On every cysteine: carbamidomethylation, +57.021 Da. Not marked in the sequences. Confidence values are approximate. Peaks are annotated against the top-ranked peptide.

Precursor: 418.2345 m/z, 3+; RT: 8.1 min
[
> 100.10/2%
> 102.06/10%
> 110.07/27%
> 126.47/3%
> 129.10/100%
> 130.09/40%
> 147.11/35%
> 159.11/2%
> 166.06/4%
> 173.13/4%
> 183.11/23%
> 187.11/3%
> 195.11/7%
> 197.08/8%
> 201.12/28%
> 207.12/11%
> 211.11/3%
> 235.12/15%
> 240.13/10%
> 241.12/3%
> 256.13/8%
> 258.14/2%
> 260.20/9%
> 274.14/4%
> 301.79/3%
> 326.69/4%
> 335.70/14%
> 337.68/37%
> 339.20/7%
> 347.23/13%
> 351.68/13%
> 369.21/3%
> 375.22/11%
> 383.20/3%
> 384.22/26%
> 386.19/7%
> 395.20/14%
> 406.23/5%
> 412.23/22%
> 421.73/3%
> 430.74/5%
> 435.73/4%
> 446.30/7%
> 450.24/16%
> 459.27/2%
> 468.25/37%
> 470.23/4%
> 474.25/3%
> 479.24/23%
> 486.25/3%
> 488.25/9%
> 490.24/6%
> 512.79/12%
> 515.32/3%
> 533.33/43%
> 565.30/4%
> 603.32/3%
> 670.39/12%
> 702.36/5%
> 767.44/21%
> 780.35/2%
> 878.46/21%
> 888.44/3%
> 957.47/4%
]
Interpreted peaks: 147.11: y1 +K | 260.20: y2 +L | 347.23: y3 +S | 446.30: y4 +V | 533.33: y5 +S | 670.39: y6 +H | 335.70: y6^2 | 767.44: y7 +P | 384.22: y7^2 | 512.79: y9^2 +KE | 486.25: b4 | 129.10: y1-H2O | 130.09: y1-NH3 | 515.32: y5-H2O | 326.69: y6-H2O^2 | 375.22: y7-H2O^2 | 211.11: b2-H2O | 339.20: b3-H2O | 468.25: b4-H2O | 235.12: b4-NH3^2 | 565.30: b5-H2O | 702.36: b6-H2O | 351.68: b6-H2O^2 | 395.20: b7-H2O^2 | 488.25: b9-H2O^2 | 102.06: a1 | 201.12: a2 | 412.23: precursor-H2O^3 | 159.11: int(SV-CO) | 187.11: int(SV) | 240.13: int(KE-H2O) | 256.13: int(SVS-H2O) | 258.14: int(KE) | 274.14: int(SVS) | 110.07: imm. H
Rank 1: EVKEPHSVSLK (prob. 99%)
Molecular formula: C55H93N15O18
Monoisotopic mass: 1251.6823 Da
Cleavages seen: 8 of 10
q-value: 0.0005
Source protein: DUF974 domain-containing protein (SMACR_12072, A0A8S8ZMU1)
Termini: one end was not made by the enzyme
Residues the ladder does not order: E1-V2, K3-E4

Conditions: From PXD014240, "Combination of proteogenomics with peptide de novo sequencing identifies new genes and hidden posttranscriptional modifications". Sample from Sordaria macrospora. Recorded for this sample: strain: R19027 (wild type); genotype: wild type; genome: PRJNA391581; material: mycelium; time: 7 days; medium: BMM liquid medium; method: trypsin digestion, pH 8. Enzymatic digestion was performed using trypsin.